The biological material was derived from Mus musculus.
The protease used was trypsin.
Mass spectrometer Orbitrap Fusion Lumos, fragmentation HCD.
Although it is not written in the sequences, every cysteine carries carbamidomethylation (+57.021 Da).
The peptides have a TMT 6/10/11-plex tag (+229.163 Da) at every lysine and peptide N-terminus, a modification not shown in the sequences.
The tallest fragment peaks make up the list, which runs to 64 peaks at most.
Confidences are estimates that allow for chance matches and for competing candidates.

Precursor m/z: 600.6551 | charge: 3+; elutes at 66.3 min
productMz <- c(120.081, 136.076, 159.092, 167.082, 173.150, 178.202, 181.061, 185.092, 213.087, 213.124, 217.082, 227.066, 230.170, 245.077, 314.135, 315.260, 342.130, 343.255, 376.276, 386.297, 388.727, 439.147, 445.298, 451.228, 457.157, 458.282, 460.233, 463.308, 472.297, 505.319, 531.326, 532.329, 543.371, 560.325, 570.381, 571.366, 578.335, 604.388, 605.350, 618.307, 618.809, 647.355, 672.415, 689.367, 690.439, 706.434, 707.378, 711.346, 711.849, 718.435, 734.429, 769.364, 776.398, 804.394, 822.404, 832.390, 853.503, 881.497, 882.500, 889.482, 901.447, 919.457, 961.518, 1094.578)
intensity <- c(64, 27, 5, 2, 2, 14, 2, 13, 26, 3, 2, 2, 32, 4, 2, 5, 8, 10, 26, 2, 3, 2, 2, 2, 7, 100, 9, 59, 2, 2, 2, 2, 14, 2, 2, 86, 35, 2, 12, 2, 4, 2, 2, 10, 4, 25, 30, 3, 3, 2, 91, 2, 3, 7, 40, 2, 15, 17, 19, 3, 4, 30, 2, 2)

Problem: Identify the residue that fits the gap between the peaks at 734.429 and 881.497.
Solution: Between the peaks lies a gap of 147.068, matching phenylalanine (F), for which the residue mass is 147.068.

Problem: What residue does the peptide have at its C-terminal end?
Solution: Lysine, i.e. K.

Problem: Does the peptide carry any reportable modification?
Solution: No modifications to list.

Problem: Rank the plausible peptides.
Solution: LDIYFPDEDSK (99%)

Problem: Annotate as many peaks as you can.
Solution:
imm. F	120.08
imm. Y	136.08
internal PD-CO	185.09
internal PD	213.09
internal DE-CO	217.08
internal DE-H2O	227.07
whole tag	230.17
internal DE	245.08
a1	315.26
internal PDE	342.13
b1	343.26
y1	376.28
y2-H2O	445.30
y6-H2O^2+	451.23
internal PDED	457.16
b2	458.28
y6^2+	460.23
y2	463.31
a3	543.37
y3-H2O	560.33
b3	571.37
y3	578.34
y4-H2O	689.37
a4	706.43
y4	707.38
b4	734.43
y5-H2O	804.39
y5	822.40
a5	853.50
b5	881.50
y6-H2O	901.45
y6	919.46

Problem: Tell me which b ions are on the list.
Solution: b1, b2, b3, b4 and b5.

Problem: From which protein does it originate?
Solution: Kynurenine formamidase (Afmid, Q8K4H1), residues 74 to 84.

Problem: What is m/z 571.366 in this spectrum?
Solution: m/z 571.366 is b3: the first 3 residues (LDI), charge 1+.